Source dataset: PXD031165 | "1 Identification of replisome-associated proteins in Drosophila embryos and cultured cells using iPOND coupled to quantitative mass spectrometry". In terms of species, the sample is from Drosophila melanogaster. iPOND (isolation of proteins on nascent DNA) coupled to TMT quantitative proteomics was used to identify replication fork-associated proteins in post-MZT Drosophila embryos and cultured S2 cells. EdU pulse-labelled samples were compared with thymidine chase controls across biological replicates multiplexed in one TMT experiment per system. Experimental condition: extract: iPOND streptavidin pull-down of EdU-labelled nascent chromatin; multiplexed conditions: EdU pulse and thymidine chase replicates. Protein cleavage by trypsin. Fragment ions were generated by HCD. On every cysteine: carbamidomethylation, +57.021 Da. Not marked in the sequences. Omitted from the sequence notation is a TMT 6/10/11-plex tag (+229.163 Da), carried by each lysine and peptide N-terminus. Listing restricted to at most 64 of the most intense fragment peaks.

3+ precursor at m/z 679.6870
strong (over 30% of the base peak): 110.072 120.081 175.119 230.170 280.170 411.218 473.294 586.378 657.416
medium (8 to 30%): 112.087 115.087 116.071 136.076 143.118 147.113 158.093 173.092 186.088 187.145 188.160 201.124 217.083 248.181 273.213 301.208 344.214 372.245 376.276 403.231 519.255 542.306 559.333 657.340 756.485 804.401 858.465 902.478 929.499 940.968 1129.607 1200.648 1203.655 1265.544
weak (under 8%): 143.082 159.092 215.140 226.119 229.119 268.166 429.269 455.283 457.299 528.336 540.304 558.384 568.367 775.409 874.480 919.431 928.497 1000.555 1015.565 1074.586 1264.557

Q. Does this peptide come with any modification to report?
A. Negative.

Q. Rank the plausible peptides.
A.
- AATIAVEDTDFDRVER | very strong

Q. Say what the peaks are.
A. Imm-R-NH3 (112.087), Imm-F (120.081), y1-NH3 (158.093), int(AT) (173.092), y1 (175.119), int(TI-CO) (187.145), int(VE-CO) (201.124), int(TI) (215.140), int(DT) (217.083), int(VE) (229.119), whole tag (230.170), a1 (273.213), y4^2 (280.170), b1 (301.208), b2 (372.245), y3 (403.231), y6^2 (411.218), b3-H2O (455.283), b3 (473.294), y8^2 (519.255), y4-NH3 (542.306), a4 (558.384), y4 (559.333), b4-H2O (568.367), b4 (586.378), y5-NH3 (657.340), b5 (657.416), b6 (756.485), y6-NH3 (804.401), y7-NH3 (919.431), b8 (1000.555), y10-NH3 (1264.557)

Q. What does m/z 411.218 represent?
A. For m/z 411.218, the assignment is y6^2: the last 6 residues (FDRVER), charge 2+.

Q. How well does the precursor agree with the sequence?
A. That is an error of +0.7 ppm, since the calculated m/z is 679.6865.